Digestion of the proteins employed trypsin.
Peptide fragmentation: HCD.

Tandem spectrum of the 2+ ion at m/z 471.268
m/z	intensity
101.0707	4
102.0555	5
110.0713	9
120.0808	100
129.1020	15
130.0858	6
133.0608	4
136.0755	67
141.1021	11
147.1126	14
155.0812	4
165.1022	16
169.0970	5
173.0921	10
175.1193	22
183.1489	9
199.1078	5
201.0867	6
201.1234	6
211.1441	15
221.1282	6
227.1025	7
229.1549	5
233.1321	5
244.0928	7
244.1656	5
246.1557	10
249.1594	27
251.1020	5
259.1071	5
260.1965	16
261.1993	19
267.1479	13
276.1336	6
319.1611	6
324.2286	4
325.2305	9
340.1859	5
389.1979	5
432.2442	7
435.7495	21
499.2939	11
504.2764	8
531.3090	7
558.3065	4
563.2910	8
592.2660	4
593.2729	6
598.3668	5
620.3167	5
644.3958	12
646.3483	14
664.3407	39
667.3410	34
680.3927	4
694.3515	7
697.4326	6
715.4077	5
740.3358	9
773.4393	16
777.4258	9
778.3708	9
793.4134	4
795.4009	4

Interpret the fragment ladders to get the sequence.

The uncharged mass of the precursor at m/z 471.268 (2+) is 940.521 Da.

y ions in order from the C-terminus, measured from water plus a proton (19.018):
y1 147.1126: +128.0948 = K
y3 319.1611: +172.0485 = perhaps D + G (order unknown)
y4 432.2442: +113.0831 = L/I
y5 531.3090: +99.0648 = V
y6 644.3958: +113.0868 = L/I
y7 773.4393: +129.0435 = E
The last y ion falls 168.09 short of MH+, which corresponds to perhaps A + P (order unknown)

b ladder, starting at 1.007 for a proton, read from the N-terminus:
b2 169.0970: +168.0897 = perhaps A + P (order unknown)
b(n) 680.3927: +511.2957 = a gap of unknown composition
Step from the final b ion to the whole peptide (MH+ - H2O): 243.13 = perhaps D + K, or R + S (order unknown)

Between the cleavages of b 680.3927 and y 319.1611, by the precursor mass: 57.02 = G
Between the cleavages of b 680.3927 and y 147.1126, by the precursor mass: 115.03 = D

These steps get as far as (168.0897 Da)ELVLGDK, leaving the gaps open. L stands for leucine or isoleucine, which have the same mass.

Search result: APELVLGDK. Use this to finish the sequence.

AP accounts for the 168.0897 gap (calc. 168.090).
Peptide mass: 940.523 Da (calculated).

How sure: 0.99
Peak identities:
435.7495 → y(8)++
773.4393 → y(7)
129.1020 → y(1)-H2O
147.1126 → y(1)
644.3958 → y(6)
141.1021 → a(2)
432.2442 → y(4)
531.3090 → y(5)
319.1611 → y(3)
130.0858 → y(1)-NH3
102.0555 → Imm-E
169.0970 → b(2)
680.3927 → b(7)